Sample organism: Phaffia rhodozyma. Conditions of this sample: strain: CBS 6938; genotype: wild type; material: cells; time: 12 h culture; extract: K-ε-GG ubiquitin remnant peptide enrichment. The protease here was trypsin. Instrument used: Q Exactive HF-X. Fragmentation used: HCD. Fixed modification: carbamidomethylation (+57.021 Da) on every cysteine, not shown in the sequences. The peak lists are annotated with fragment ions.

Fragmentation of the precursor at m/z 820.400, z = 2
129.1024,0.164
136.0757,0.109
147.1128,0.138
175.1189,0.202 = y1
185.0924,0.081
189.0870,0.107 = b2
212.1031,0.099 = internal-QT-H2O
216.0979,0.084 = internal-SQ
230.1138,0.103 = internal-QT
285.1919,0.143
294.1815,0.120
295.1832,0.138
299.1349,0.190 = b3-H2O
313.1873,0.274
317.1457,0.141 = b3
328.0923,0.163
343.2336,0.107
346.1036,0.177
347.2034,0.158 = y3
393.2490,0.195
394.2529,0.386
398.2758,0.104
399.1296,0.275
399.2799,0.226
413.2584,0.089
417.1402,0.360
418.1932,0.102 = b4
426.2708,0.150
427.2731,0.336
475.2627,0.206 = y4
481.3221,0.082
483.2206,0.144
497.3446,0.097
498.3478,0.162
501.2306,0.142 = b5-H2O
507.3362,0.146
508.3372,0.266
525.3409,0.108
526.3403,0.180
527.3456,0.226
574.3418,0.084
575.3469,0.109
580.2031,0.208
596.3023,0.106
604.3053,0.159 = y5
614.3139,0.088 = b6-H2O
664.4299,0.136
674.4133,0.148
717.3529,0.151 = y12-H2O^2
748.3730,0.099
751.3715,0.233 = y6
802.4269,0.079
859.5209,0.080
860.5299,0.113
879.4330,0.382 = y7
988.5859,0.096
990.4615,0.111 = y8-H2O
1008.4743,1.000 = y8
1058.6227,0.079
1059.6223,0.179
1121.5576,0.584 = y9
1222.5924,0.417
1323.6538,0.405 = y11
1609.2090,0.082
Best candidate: TSQTTIEQFEQTAR (confidence 99%)
Matched intensity: 39% | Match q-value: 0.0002 | Order not shown by the fragments: T1-S2, T12-A13